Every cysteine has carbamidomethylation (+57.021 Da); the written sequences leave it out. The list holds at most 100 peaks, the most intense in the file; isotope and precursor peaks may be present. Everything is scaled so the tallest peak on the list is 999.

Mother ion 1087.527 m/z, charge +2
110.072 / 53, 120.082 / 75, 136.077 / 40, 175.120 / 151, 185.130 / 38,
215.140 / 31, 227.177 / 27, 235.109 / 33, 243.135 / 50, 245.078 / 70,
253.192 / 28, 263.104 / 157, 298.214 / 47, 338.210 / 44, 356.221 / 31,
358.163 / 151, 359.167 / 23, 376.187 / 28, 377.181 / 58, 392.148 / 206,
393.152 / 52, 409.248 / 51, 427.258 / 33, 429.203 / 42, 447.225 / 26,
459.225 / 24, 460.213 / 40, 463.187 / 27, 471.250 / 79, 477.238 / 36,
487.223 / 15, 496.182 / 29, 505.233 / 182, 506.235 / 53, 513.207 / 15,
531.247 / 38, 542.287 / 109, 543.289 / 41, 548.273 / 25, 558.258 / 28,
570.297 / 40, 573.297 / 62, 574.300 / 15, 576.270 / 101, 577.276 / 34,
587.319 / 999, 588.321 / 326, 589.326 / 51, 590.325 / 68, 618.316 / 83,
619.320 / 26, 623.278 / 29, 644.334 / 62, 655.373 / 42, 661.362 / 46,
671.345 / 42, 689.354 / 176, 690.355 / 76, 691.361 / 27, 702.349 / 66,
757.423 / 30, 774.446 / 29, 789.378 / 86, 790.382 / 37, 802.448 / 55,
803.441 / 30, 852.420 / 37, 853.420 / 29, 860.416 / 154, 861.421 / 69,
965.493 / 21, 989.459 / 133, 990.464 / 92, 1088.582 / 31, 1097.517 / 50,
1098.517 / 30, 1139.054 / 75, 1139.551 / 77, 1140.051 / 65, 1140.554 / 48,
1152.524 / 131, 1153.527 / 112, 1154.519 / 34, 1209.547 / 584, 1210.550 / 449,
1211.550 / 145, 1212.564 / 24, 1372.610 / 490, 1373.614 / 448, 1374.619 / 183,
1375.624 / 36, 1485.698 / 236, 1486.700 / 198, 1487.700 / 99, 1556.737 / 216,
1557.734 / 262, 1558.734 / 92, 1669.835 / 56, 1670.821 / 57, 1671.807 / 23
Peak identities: y1 +R at 175.120 | y3 +SD at 377.181 | y5 +PI at 587.319 | y6 +D at 702.349 | y7 +S at 789.378 | y8 +A at 860.416 | y9 +E at 989.459 | y10 +Y at 1152.524 | y11 +G at 1209.547 | y12 +Y at 1372.610 | y13 +L at 1485.698 | y14 +A at 1556.737 | b2 +FD at 263.104 | b3 +E at 392.148 | b4 +L at 505.233 | b5 +L at 618.316 | b6 +A at 689.354 | y3-H2O at 359.167 | y5-NH3 at 570.297 | b4-H2O at 487.223 | b6-H2O at 671.345 | a2 at 235.109 | a4 at 477.238 | a5 at 590.325 | a6 at 661.362 | internal-LA at 185.130 | internal-EL-CO at 215.140 | internal-LL at 227.177 | internal-EL at 243.135 | internal-DE at 245.078 | internal-LLA at 298.214 | internal-ELL-H2O at 338.210 | internal-ELL at 356.221 | internal-DEL at 358.163 | internal-ELLA at 427.258 | internal-DELL at 471.250 | imm(F) at 120.082 | imm(Y) at 136.077 | b3 isotope at 393.152 | b4 isotope at 506.235 | y5 isotope at 588.321 | y5 2nd isotope at 589.326 | b5 isotope at 619.320 | b6 isotope at 690.355 | b6 2nd isotope at 691.361 | y7 isotope at 790.382 | y8 isotope at 861.421 | y9 isotope at 990.464 | y10 isotope at 1153.527 | y11 isotope at 1210.550 | y11 2nd isotope at 1211.550 | y12 isotope at 1373.614 | y12 2nd isotope at 1374.619 | y12 3rd isotope at 1375.624 | y13 isotope at 1486.700 | y13 2nd isotope at 1487.700 | y14 isotope at 1557.734 | y14 2nd isotope at 1558.734
Sequences that fit:
  FDELLALYGYEASDPISDR - 0.99
Monoisotopic mass: 2173.0215 Da; Intensity explained: 82%; Backbone bonds with an ion: 15 of 18; Protein: Mesoderm induction early response protein 2 (MIER2, Q8N344); Protein positions: 87-105; Order taken from the database: F1-D2, P15-I16, S17-D18

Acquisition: The analysed material came from Homo sapiens. Fragmentation: HCD.